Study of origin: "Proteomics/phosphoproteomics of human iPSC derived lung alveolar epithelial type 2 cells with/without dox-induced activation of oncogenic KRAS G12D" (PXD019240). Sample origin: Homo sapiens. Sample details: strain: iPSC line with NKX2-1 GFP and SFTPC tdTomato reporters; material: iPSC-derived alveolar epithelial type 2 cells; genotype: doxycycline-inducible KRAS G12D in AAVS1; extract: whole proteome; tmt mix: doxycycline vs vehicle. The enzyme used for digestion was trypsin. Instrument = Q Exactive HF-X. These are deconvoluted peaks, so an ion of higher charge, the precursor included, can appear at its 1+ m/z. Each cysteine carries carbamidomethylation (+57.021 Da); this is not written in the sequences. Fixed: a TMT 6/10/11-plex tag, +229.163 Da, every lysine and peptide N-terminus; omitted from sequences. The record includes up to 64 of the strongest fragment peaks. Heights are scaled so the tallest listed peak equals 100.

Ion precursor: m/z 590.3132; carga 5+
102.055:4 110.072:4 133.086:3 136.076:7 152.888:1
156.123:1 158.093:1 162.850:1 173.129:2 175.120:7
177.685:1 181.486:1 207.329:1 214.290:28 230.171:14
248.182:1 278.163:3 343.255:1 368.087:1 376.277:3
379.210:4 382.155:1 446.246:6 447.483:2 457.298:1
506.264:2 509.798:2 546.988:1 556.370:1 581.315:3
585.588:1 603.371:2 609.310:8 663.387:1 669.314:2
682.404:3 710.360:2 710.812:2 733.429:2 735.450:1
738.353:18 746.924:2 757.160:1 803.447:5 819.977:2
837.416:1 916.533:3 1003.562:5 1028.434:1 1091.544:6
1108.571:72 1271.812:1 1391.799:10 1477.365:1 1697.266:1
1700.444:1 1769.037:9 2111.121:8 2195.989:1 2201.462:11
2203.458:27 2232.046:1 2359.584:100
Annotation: 102.06 [imm. E] | 110.07 [imm. H] | 136.08 [imm. Y] | 158.09 [y1-NH3] | 175.12 [y1] | 230.17 [intact tag] | 446.25 [b2] | 506.26 [y8²⁺] | 581.32 [a3] | 609.31 [b3] | 669.31 [y5] | 710.36 [a4] | 738.35 [b4] | 803.45 [b10-H2O²⁺] | 837.42 [b5] | 1091.54 [y9-NH3] | 1108.57 [y9] | 2111.12 [y16]
Best hit: ESYEVSLTQKTDPSVRPMHER [fairly confident, 90%]
Modified residues: only the fixed ones; Chemical formula: C121[13C]8H209N33[15N]2O41S; Theoretical neutral mass: 2946.5275 Da; Protein: OCIA domain-containing protein 1 (OCIAD1, Q9NX40); Protein's organism: Homo sapiens; Order not shown by the fragments: E1-S2, S6-D12, S14-R16, P17-E20